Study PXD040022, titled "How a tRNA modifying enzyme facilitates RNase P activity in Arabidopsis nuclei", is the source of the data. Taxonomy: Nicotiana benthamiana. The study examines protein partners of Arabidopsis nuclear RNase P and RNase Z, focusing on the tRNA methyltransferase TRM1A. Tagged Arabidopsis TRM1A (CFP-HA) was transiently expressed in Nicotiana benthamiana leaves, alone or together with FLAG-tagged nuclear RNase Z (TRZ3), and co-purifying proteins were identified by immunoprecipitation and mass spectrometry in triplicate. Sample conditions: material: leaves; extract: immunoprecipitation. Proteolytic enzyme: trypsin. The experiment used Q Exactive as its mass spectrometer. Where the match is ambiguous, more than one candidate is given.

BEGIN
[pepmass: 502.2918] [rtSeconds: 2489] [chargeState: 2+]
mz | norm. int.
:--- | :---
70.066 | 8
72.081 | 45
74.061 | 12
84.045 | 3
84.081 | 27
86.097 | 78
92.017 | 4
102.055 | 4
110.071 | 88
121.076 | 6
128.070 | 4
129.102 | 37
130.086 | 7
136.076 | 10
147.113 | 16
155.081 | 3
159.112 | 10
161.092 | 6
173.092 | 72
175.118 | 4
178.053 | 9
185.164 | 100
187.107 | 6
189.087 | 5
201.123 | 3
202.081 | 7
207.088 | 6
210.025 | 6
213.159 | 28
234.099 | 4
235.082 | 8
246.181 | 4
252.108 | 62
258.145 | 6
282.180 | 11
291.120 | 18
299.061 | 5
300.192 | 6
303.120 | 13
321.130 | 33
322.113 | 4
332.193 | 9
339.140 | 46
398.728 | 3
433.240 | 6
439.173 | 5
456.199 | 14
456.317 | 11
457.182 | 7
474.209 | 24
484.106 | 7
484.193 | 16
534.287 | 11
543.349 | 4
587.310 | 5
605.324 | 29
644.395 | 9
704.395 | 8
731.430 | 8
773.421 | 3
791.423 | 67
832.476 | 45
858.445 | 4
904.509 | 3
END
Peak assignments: 147.113 y1; 332.193 y3; 433.240 y4; 534.287 y5; 605.324 y6; 704.395 y7; 791.423 y8; 904.509 y9; 213.159 b2; 300.192 b3; 129.102 y1-H2O; 130.086 y1-NH3; 201.123 y2-NH3; 587.310 y6-H2O; 773.421 y8-H2O; 282.180 b3-H2O; 185.164 a2; 258.145 SVA internal; 72.081 imm. V; 74.061 imm. T; 84.081 imm. K-NH3; 86.097 imm. L/I
Proposed sequence: VISVATTNAK
Reliability: confident, 99%
Precursor error: -1.9 ppm
Explained intensity: 46%
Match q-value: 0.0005
Observed mass: 1002.569 Da
Order taken from the database: N8-A9